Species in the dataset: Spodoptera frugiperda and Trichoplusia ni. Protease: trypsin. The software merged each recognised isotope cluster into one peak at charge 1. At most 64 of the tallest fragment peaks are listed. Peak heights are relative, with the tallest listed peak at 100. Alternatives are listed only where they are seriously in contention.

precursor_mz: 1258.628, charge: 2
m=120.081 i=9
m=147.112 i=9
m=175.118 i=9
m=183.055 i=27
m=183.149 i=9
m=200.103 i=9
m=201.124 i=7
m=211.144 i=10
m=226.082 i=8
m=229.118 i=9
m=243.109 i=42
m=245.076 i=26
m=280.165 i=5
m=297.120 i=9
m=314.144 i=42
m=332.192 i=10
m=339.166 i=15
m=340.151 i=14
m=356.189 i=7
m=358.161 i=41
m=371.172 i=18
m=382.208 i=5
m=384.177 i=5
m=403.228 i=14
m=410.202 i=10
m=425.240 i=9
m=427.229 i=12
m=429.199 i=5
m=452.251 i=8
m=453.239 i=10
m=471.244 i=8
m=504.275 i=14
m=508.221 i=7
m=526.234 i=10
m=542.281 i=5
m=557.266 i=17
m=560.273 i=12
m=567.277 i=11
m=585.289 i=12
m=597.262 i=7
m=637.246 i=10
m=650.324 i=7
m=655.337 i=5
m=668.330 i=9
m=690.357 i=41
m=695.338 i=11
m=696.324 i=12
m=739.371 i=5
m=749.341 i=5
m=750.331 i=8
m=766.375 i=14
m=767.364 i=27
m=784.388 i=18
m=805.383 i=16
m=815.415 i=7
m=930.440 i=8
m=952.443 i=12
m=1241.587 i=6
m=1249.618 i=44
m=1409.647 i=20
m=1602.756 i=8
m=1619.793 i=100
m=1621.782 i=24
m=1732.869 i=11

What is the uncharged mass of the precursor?
2515.241 Da, where the mass equals 2 times (m/z − 1.00728).

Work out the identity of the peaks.
120.081 -> immonium F, 147.112 -> y1, 183.149 -> int(LP-CO), 200.103 -> int(QA), 201.124 -> y2-NH3, 211.144 -> int(LP), 229.118 -> int(DL), 243.109 -> int(NQ), 245.076 -> b2, 314.144 -> int(NQA), 332.192 -> y3, 340.151 -> b3-H2O, 356.189 -> int(LNQ), 358.161 -> b3, 371.172 -> int(PIC(cam)), 403.228 -> y4, 427.229 -> int(LNQA), 471.244 -> b4, 504.275 -> y5, 560.273 -> int(PSLFD), 567.277 -> b5-H2O, 585.289 -> b5, 690.357 -> y6, 695.338 -> b6-H2O, 696.324 -> b6-NH3, 766.375 -> b7-H2O, 767.364 -> b7-NH3, 784.388 -> b7, 805.383 -> y7, 952.443 -> y8, 1249.618 -> y11, 1409.647 -> y12, 1602.756 -> y14-NH3, 1619.793 -> y14, 1732.869 -> y15

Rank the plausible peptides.
  EDLLNQALPIC(cam)PSLFDWTANAK	99%

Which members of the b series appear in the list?
b2, b3, b4, b5 and b7.

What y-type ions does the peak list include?
y1, y3, y4, y5, y6, y7, y8, y11, y12, y14 and y15.